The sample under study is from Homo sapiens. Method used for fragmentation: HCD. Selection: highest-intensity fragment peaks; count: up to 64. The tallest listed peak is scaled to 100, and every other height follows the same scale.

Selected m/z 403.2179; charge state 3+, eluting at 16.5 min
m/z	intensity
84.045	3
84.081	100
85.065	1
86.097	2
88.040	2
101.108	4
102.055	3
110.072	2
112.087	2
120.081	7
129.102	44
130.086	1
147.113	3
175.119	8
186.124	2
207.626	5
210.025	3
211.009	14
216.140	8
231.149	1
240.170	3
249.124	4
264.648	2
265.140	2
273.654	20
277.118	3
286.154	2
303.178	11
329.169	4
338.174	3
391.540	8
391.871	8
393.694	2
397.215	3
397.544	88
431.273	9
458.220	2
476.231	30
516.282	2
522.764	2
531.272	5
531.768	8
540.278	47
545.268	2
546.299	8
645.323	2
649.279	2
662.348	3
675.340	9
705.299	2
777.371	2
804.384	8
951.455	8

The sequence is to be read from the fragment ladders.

The neutral mass of the precursor (m/z 403.2179, 3+) is 1206.632 Da.

y series, read from the C-terminus, starting from water plus a proton (19.018):
y1 175.119: +156.101 = R
y2 303.178: +128.059 = Q
y3 431.273: +128.095 = K
y4 546.299: +115.026 = D
y5 675.340: +129.041 = E
y6 804.384: +129.044 = E
y7 951.455: +147.071 = F
From the last y ion to the intact peptide (MH+): 256.18 = tentatively K + K

b ladder from the N-terminus, baseline proton = 1.007:
b(n) 662.348: +661.341 = an open gap
b(n) 777.371: +115.023 = D
From the final b ion to the full peptide (MH+, water subtracted): 412.26 = an open gap

These singly charged ions give only part of the sequence: <gap 256.18>FEEDKQR.

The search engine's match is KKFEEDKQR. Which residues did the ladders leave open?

The gap of 256.18 is KK, calculated 256.190.
Its calculated mass is 1206.636 Da, and the precursor gives 1206.632.

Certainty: near certain, 99%
Peak labels:
- 84.081: immonium K-17
- 397.544: p-17^3
- 540.278: y8^2
- 129.102: b2^2
- 476.231: y7^2
- 273.654: y4^2
- 303.178: y2
- 431.273: y3
- 675.340: y5
- 175.119: y1
- 216.140: y3^2
- 951.455: y7
- 531.768: y8-17^2
- 804.384: y6
- 546.299: y4
- 120.081: immonium F
- 207.626: y3-17^2
- 531.272: y8-18^2
- 329.169: y5-18^2
- 249.124: FE-28 internal
- 101.108: a1
- 102.055: immonium E
- 277.118: FE internal
- 662.348: b5
- 397.215: p-18^3
- 338.174: y5^2
- 240.170: b2-17
- 84.045: immonium E-18
- 777.371: b6
- 393.694: y6-18^2
- 264.648: y4-18^2
- 645.323: b5-17
- 112.087: immonium R-17
- 265.140: y4-17^2
- 286.154: y2-17
- 88.040: immonium D
- 516.282: b4-17